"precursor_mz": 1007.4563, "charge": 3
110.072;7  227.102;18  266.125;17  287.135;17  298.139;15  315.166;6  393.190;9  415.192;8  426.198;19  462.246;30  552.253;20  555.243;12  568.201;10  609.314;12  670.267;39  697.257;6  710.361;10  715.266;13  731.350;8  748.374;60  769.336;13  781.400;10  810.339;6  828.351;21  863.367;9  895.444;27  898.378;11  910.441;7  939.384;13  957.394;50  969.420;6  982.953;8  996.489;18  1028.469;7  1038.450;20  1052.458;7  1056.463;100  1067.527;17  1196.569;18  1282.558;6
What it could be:
1. EGDHEFLEVPEAQEDVEATFPVHQPGN 99%
Error: -0.0 ppm
Explained intensity: 87%
Bond coverage: 15 of 26
Protein match: Alpha-1B-glycoprotein (A1BG, P04217)
Protein positions: 153-179
Species: Homo sapiens
Measured neutral mass: 3019.347 Da
Matched peaks: 110.07 (immonium H) | 227.10 (int. PE) | 266.13 (int. HQ) | 287.14 (y3) | 298.14 (int. PEA) | 415.19 (y4) | 426.20 (int. PEAQ) | 462.25 (int. PVHQ) | 552.25 (y5) | 555.24 (int. PEAQE) | 568.20 (b5) | 670.27 (int. PEAQED) | 697.26 (b6-H2O) | 715.27 (b6) | 731.35 (y7-NH3) | 748.37 (y7) | 810.34 (b7-H2O) | 828.35 (b7) | 863.37 (b15²⁺) | 895.44 (y8) | 939.38 (b8-H2O) | 957.39 (b8) | 982.95 (y18²⁺) | 996.49 (y9) | 1028.47 (a9) | 1038.45 (b9-H2O) | 1056.46 (b9) | 1067.53 (y10) | 1196.57 (y11) | 1282.56 (b11)

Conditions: organism=Homo sapiens. Fragmented by HCD.